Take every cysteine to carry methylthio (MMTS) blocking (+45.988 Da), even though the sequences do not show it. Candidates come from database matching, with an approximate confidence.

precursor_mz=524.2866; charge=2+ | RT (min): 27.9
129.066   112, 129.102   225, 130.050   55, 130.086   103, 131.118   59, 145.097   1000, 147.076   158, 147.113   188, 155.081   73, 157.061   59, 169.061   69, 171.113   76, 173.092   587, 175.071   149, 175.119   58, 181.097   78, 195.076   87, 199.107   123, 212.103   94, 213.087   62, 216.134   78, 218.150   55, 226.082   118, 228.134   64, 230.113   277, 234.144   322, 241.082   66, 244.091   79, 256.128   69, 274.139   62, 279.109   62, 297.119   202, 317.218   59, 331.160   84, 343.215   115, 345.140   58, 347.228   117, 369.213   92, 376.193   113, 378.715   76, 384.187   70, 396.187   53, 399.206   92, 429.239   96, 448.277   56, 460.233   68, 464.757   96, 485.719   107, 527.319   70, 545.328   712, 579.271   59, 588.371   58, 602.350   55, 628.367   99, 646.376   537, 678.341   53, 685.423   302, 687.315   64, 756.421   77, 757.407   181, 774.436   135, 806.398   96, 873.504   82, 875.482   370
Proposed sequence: TATQTPTISK (confident)
Formula: C44H78N12O17
Calculated mass: 1046.5608 Da
Mass error: -2.0 ppm
Backbone bonds with an ion: 8 of 9
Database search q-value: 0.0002
Protein: Glyceraldehyde-3-phosphate dehydrogenase (Mp_6g02290, A0AAF6BMP3)
Species: Marchantia polymorpha
Measured neutral mass: 1046.559 Da
Cleavage: one end was not made by the enzyme
Residues the ladder does not order: T1-A2
Marked peaks: 129.102 (y1-H2O); 130.086 (y1-NH3); 145.097 (a2); 147.113 (y1); 155.081 (b2-H2O); 171.113 (internal-TP-CO); 173.092 (b2); 181.097 (internal-TP-H2O); 199.107 (internal-TP); 212.103 (internal-TQ-H2O); 216.134 (y2-H2O); 230.113 (internal-TQ); 234.144 (y2); 256.128 (b3-H2O); 274.139 (b3); 331.160 (internal-TQT); 347.228 (y3); 378.715 (y7-H2O 2+); 384.187 (b4-H2O); 429.239 (y8-H2O 2+); 448.277 (y4); 464.757 (y9-H2O 2+); 527.319 (y5-H2O); 545.328 (y5); 628.367 (y6-H2O); 646.376 (y6); 756.421 (y7-H2O); 757.407 (y7-NH3); 774.436 (y7); 875.482 (y8)

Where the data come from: Sample from Marchantia polymorpha. The protein sample was treated with trypsin for digestion. Instrument: Orbitrap Exploris 480; fragmentation: HCD.